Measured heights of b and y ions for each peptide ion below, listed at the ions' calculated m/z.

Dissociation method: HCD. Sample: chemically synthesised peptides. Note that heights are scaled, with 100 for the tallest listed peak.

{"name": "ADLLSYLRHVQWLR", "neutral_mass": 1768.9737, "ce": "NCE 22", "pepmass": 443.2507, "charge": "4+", "mz": [187.071, 300.155, 424.244, 453.254, 474.282, 490.949, 497.788, 528.644, 554.330, 566.986, 602.341, 635.862, 679.378, 735.920], "h": [17, 4, 2, 27, 3, 46, 2, 100, 3, 68, 3, 7, 48, 16], "annotation": ["b2", "b3", "y9 3+", "y10 3+", "y3", "y11 3+", "y7 2+", "y12 3+", "y8 2+", "y13 3+", "y4", "y9 2+", "y10 2+", "y11 2+"]}

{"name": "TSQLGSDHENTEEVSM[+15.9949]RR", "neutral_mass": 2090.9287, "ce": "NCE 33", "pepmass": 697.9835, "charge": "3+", "mz": [175.119, 189.087, 317.146, 332.682, 397.203, 430.230, 565.287, 569.269, 633.791, 702.320, 759.834, 803.350, 831.860, 888.402, 952.432, 995.948], "h": [7, 10, 14, 3, 3, 4, 1, 4, 4, 39, 9, 15, 100, 53, 11, 3], "annotation": ["y1", "b2", "b3", "y5 2+", "y6 2+", "b4", "y4", "y9 2+", "y10 2+", "y11 2+", "y12 2+", "y13 2+", "y14 2+", "y15 2+", "y16 2+", "y17 2+"]}

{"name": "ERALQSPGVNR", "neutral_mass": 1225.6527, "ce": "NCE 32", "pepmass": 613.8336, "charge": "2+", "mz": [175.119, 286.151, 542.305, 549.312, 598.331, 629.337, 685.363, 757.395, 941.516, 1052.548], "h": [30, 10, 30, 100, 10, 30, 20, 20, 20, 10], "annotation": ["y1", "b2", "y5", "y10 2+", "b5", "y6", "b6", "y7", "y9", "b10"]}

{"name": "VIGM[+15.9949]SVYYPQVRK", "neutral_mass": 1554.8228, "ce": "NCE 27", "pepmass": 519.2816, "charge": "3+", "mz": [213.160, 270.181, 303.214, 314.200, 395.732, 402.282, 477.264, 526.798, 530.341, 570.314, 603.317, 627.394, 643.832, 672.342, 728.884, 766.380, 790.457, 953.520, 1052.589, 1139.621], "h": [13, 2, 2, 7, 2, 2, 3, 2, 2, 8, 2, 30, 4, 100, 15, 3, 11, 15, 2, 4], "annotation": ["b2", "b3", "y2", "y5 2+", "y6 2+", "y3", "y7 2+", "y8 2+", "y4", "y9 2+", "b6", "y5", "y10 2+", "y11 2+", "y12 2+", "b7", "y6", "y7", "y8", "y9"]}

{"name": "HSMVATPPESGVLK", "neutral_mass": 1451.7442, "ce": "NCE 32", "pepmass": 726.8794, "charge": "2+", "mz": [147.113, 225.098, 260.197, 356.139, 359.265, 416.287, 455.207, 503.319, 526.244, 627.292, 632.361, 729.414, 826.467, 927.515, 950.440, 998.552, 1094.494, 1097.620, 1193.562, 1228.661, 1306.646, 1315.693], "h": [12, 65, 16, 22, 2, 6, 24, 14, 16, 21, 2, 11, 100, 25, 2, 29, 8, 17, 7, 22, 3, 17], "annotation": ["y1", "b2", "y2", "b3", "y3", "y4", "b4", "y5", "b5", "b6", "y6", "y7", "y8", "y9", "b9", "y10", "b11", "y11", "b12", "y12", "b13", "y13"]}

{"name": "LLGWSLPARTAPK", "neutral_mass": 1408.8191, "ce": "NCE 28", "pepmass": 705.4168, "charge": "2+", "mz": [147.113, 227.175, 244.166, 284.197, 315.203, 470.276, 557.308, 563.822, 572.352, 592.333, 648.875, 670.392, 740.441, 853.525, 940.557, 1095.631, 1126.637, 1166.668, 1183.658], "h": [6, 20, 46, 12, 2, 8, 11, 14, 2, 56, 24, 6, 100, 21, 69, 3, 7, 37, 42], "annotation": ["y1", "b2", "y2", "b3", "y3", "b4", "b5", "y10 2+", "y5", "y11 2+", "y12 2+", "b6", "y7", "y8", "y9", "b10", "y10", "b11", "y11"]}